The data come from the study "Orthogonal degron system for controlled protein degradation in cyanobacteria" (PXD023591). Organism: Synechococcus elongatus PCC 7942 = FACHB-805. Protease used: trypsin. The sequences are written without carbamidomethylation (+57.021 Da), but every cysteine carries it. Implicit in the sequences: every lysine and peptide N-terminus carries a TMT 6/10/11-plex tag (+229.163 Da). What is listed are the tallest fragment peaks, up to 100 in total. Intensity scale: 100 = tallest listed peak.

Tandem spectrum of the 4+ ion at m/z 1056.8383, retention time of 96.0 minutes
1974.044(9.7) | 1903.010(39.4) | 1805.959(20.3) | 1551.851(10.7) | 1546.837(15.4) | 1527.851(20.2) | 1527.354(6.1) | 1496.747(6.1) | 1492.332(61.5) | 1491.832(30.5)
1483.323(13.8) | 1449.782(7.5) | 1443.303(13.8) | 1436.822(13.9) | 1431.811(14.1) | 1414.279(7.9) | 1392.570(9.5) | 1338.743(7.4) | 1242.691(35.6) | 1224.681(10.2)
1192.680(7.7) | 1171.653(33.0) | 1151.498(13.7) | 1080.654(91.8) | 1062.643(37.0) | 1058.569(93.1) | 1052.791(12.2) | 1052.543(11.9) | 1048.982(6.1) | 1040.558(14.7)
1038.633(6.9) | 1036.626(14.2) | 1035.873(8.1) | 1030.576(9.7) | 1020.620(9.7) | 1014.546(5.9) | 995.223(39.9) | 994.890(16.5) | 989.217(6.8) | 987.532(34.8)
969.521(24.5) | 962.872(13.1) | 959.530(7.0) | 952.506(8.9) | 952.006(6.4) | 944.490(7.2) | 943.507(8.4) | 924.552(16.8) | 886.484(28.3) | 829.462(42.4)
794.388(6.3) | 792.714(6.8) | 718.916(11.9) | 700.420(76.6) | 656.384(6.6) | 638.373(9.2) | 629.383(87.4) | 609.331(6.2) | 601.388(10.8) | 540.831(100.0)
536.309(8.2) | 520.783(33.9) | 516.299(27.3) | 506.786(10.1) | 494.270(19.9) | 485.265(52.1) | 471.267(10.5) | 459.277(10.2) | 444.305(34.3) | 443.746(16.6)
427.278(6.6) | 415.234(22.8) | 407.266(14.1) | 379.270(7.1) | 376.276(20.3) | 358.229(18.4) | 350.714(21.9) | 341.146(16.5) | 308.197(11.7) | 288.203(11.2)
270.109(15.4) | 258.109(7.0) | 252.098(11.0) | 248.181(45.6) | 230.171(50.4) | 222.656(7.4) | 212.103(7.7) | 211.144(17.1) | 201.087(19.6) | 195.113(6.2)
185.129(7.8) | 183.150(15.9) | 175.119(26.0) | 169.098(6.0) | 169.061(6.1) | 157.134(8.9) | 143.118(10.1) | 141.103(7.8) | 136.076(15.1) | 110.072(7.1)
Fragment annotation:
y1: 175.119
y2: 288.203
y3: 444.305
y3 2+: 222.656
y5: 656.384
y9: 1080.654
y9 2+: 540.831
y13 2+: 718.916
y14: 1551.851
y23 2+: 1443.303
y24 2+: 1491.832
y24 3+: 994.890
y25 2+: 1527.354
b1: 358.229
b2: 459.277
b3: 516.299
b4: 629.383
b5: 700.420
b6: 829.462
b7: 886.484
b8: 987.532
b9: 1058.569
b10: 1171.653
b11: 1242.691
y3-NH3: 427.278
y5-H2O: 638.373
y9-H2O: 1062.643
y24-NH3 2+: 1483.323
b8-H2O: 969.521
b9-H2O: 1040.558
b11-H2O: 1224.681
a4: 601.388
a9: 1030.576
int AP-CO: 141.103
int IA-CO: 157.134
int AP: 169.098
int PL-CO: 183.150
int IA: 185.129
int PP: 195.113
int AE: 201.087
int PL: 211.144
int AEG: 258.109
int GDP: 270.109
int PPL: 308.197
int PPLV: 407.266
int PPLVE: 536.309
Imm-Y: 136.076
cleaved tag: 230.171
y24 3+ isotope: 995.223
y24 2+ isotope: 1492.332
y25 2+ isotope: 1527.851
Peptide matches:
  QTGIAEGTAIAPPLVEFYLKDDALGDPLLTPDRLR | 99%
Chemical formula: C186[13C]8H313N45[15N]2O57
Monoisotopic mass: 4223.3248 Da
Mass error: -0.2 ppm
Explained intensity: 67%
Cleavages seen: 19 of 34
Measured neutral mass: 4223.324 Da